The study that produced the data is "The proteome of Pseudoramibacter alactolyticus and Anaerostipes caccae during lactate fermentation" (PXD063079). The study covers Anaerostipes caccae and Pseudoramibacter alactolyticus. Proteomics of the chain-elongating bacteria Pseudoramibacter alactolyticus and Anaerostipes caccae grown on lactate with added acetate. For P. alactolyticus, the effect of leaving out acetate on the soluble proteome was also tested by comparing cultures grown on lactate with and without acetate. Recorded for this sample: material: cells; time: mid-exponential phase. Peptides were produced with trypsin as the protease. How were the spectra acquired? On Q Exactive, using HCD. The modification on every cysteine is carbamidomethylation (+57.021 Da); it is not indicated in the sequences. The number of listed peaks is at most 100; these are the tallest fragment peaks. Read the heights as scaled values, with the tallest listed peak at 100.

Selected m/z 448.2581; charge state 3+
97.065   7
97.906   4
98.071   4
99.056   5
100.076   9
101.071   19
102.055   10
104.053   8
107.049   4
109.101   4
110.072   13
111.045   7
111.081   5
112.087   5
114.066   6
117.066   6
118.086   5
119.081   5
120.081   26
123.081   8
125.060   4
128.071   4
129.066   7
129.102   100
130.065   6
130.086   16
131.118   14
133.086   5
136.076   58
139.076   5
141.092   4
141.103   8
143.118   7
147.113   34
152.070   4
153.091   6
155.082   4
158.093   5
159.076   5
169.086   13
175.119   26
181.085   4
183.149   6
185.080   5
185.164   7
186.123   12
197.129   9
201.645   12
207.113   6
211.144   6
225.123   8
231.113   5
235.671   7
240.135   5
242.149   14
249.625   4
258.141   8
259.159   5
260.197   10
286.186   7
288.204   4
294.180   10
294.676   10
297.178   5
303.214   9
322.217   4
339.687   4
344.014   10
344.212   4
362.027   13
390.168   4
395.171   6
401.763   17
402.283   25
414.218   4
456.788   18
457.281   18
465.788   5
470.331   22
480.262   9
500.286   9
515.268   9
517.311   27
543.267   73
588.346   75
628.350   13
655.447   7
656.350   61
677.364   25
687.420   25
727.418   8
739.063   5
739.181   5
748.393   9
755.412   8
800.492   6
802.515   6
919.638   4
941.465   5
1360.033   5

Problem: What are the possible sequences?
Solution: RAWELVADVKR
Match confidence: 0.99

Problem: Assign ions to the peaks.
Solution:
| m/z | ion |
|---|---|
| 588.346 | y5+ |
| 543.267 | b4+ |
| 656.350 | b5+ |
| 517.311 | y4+ |
| 175.119 | y1+ |
| 402.283 | y3+ |
| 687.420 | y6+ |
| 201.645 | y3++ |
| 102.055 | E immonium |
| 294.676 | y5++ |
| 500.286 | y4-NH3+ |
| 303.214 | y2+ |
| 755.412 | b6+ |
| 286.186 | y2-NH3+ |
| 800.492 | y7+ |
| 259.159 | y4++ |
| 112.087 | R-NH3 immonium |
| 158.093 | y1-NH3+ |
| 414.218 | b3+ |
| 344.212 | y6++ |

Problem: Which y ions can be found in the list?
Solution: y1, y2, y3, y4, y5, y6 and y7.